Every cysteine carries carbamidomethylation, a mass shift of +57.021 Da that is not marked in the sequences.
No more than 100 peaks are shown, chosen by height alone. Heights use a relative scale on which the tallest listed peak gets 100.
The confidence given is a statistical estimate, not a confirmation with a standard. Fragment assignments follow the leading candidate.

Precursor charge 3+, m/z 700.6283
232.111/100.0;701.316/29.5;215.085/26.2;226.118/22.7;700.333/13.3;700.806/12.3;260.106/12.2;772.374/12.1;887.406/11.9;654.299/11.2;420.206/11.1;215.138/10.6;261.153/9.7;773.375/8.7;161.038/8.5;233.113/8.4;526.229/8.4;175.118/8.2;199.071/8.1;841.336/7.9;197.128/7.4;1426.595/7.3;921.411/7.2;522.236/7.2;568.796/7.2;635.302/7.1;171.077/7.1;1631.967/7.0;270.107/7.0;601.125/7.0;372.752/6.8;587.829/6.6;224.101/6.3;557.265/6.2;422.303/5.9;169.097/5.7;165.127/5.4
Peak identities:
y2 261.153
y4 522.236
y6 772.374
y7 887.406
b2 260.106
y12-H2O 1426.595
a2 232.111
internal PQ 226.118
a2 iso1 233.113
y6 iso1 773.375
Best candidate: CVNGPQENGPCDHLCTNK
Reliability: 0.90
Modified residues: only the fixed ones | Chemical formula: C82H130N28O31S3 | Monoisotopic mass: 2098.8619 Da | Bond coverage: 5 of 17 | Organism: Phaeodactylum tricornutum | Observed mass: 2098.863 Da | Order not shown by the fragments: C1-V2, N3-C11, H13-L14, C15-T16, N17-K18

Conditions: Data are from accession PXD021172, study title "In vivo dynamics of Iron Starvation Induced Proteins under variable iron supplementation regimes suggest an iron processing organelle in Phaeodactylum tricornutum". Source species: Phaeodactylum tricornutum. Sample conditions: material: cells. Cleaved with trypsin. Acquisition instrument: Q Exactive Plus.